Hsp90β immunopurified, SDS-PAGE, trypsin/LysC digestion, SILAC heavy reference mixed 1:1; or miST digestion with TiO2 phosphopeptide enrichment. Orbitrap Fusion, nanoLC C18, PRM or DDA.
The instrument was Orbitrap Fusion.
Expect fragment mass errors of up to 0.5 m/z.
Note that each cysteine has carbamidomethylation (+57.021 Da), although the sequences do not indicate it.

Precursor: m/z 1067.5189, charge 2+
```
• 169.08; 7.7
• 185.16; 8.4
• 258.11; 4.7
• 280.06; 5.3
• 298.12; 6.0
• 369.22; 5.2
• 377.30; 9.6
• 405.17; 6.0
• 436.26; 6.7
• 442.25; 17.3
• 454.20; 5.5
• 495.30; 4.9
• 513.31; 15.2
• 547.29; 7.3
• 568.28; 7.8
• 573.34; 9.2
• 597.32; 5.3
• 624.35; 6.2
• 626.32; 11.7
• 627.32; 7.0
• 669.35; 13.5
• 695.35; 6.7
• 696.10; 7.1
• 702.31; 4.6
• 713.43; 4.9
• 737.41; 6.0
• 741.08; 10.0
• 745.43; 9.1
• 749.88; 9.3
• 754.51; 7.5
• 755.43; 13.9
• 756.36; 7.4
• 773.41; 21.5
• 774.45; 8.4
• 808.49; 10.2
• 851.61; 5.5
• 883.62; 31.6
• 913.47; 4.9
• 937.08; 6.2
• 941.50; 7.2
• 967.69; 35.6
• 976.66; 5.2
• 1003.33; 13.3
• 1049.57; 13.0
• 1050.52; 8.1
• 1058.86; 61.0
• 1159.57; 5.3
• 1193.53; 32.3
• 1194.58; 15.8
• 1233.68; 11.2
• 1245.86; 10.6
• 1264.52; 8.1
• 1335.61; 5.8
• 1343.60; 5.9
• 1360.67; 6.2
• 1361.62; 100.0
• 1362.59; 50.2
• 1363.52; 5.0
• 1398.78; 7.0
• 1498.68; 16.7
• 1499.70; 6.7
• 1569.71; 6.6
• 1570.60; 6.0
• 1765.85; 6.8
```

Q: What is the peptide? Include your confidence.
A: {"EAPAPVAHPAPGGPEEQWQR(+10.01)": 0.99}

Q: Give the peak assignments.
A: 185.16 [y1]; 627.32 [y4]; 1193.53 [y10]; 597.32 [y10^2+]; 1264.52 [y11]; 1361.62 [y12]; 1498.68 [y13]; 749.88 [y13^2+]; 1569.71 [y14]; 1765.85 [y16]; 883.62 [y16^2+]; 967.69 [y18^2+]; 1003.33 [y19^2+]; 298.12 [b3]; 369.22 [b4]; 773.41 [b8]; 941.50 [b10]; 754.51 [b16^2+]; 1343.60 [y12-18]; 741.08 [y13-18^2+]; 280.06 [b3-18]; 547.29 [b6-18]; 755.43 [b8-18]; 1360.67 [b15-18]; 913.47 [a10]; 745.43 [a8 or b16-18^2+]; 1058.86 [parent-18^2+]; 774.45 [b8 13C]; 1194.58 [y10 13C]; 1362.59 [y12 13C]; 1499.70 [y13 13C]; 1570.60 [y14 13C]